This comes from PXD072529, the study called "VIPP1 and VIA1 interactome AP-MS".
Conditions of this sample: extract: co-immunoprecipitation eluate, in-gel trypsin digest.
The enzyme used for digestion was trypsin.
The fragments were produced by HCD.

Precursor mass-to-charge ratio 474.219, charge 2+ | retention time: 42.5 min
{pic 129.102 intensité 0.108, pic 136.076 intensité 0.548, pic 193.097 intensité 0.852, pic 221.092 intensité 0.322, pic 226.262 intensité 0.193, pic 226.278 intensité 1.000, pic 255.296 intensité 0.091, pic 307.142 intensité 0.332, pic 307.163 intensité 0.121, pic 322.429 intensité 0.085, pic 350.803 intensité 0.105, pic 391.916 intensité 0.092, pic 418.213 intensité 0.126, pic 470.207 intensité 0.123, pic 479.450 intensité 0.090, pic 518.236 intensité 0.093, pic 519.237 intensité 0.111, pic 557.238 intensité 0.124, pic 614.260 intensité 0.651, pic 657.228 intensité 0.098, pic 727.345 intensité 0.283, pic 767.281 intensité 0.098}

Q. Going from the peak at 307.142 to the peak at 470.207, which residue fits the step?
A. The spacing of 163.065 matches tyrosine (Y), whose residue mass is 163.063.

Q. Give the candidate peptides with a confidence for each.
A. GYLGSYC[Carbamidomethyl]K - 0.99

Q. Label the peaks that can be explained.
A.
y2 +C[Carbamidomethyl]K 307.142
y3 +Y 470.207
y4 +S 557.238
y5 +G 614.260
y6 +L 727.345
b2 +GY 221.092
y1-H2O 129.102
a2 193.097
immonium Y 136.076

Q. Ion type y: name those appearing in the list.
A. y2, y3, y4, y5 and y6.

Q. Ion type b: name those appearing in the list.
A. b2.

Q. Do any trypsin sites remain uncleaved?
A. Missed sites: 0.